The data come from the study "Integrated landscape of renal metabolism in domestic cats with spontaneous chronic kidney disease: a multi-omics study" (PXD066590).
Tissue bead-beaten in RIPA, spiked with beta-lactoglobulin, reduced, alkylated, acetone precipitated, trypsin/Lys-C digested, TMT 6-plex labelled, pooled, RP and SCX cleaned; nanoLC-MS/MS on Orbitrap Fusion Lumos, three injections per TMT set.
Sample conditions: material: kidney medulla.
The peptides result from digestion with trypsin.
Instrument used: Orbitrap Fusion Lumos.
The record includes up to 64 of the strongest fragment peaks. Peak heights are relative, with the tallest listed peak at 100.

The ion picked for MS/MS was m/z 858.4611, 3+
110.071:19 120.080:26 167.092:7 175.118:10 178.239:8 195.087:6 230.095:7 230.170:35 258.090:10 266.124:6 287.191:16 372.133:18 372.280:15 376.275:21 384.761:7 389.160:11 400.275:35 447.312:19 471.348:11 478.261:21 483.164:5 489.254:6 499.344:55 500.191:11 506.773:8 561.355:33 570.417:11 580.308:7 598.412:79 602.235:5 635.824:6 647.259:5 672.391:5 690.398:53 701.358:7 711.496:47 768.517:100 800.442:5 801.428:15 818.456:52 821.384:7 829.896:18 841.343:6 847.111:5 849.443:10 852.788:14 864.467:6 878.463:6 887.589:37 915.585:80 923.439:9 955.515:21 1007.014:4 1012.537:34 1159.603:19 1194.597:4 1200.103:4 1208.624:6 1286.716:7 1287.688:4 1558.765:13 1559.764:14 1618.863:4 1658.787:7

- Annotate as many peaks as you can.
  110.071 → imm. H
120.080 → imm. F
167.092 → internal-GH-CO
195.087 → internal-GH
230.095 → internal-PC[Carbamidomethyl]-CO
230.170 → whole tag
258.090 → internal-PC[Carbamidomethyl]
266.124 → internal-HQ
287.191 → b1
372.133 → internal-PC[Carbamidomethyl]N
372.280 → a2
376.275 → y1
400.275 → b2
447.312 → y2
471.348 → a3
478.261 → y6^2+
499.344 → b3
500.191 → internal-PC[Carbamidomethyl]NQ
506.773 → y7^2+
561.355 → y3
570.417 → a4
580.308 → y8^2+
598.412 → b4
635.824 → y9-NH3^2+
647.259 → internal-PC[Carbamidomethyl]NQF
672.391 → y4-H2O
690.398 → y4
701.358 → y10^2+
711.496 → b5
768.517 → b6
800.442 → y5-H2O
801.428 → y5-NH3
818.456 → y5
821.384 → y12-NH3^2+
829.896 → y12^2+
852.788 → parent-NH3^3+
878.463 → b14^2+
887.589 → a7
915.585 → b7
955.515 → y6
1007.014 → b16^2+
1012.537 → y7
1159.603 → y8
1286.716 → b10
1618.863 → b13
1658.787 → y12

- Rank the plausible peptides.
  [TMT6plex]-GLVVLGFPC[Carbamidomethyl]NQFGHQENAK[TMT6plex]
Confidence: almost certain, 99%

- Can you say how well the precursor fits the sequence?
  With a calculated m/z of 858.4615, the error comes to -0.4 ppm.

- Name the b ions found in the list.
  b1, b2, b3, b4, b5, b6, b7, b10, b13, b14 and b16.